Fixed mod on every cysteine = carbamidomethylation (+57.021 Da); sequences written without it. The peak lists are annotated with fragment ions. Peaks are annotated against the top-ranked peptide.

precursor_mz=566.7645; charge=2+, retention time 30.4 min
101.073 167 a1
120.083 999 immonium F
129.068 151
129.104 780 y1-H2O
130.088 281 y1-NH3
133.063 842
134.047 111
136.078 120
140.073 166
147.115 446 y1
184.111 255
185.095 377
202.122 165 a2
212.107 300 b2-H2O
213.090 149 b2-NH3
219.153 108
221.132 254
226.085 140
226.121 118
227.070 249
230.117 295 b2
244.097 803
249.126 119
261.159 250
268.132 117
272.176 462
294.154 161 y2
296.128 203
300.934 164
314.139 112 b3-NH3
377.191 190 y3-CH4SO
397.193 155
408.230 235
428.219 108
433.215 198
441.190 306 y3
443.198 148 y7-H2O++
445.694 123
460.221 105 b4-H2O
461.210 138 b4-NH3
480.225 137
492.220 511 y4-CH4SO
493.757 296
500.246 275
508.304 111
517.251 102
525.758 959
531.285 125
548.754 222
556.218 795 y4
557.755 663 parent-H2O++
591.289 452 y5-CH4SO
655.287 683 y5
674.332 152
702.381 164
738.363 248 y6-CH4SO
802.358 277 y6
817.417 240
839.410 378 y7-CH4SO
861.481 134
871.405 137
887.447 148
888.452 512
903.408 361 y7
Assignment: QTTFVDM(ox)M(ox)K (high)
Calculated monoisotopic mass: 1131.4940 Da
Matched intensity: 49%
Bond coverage: 7 of 8
Measured neutral mass: 1131.514 Da

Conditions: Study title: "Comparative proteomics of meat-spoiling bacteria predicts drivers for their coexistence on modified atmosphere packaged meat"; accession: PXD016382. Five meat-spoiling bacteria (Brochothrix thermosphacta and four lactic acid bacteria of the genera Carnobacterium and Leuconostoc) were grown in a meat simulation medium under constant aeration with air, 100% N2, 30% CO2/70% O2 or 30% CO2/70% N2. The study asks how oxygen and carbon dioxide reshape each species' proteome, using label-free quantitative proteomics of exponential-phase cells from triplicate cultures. Sample details: material: bacterial cells; medium: meat simulation medium; time: exponential growth phase. The proteins had been digested by trypsin. Instrument and fragmentation method: Q Exactive HF-X, HCD.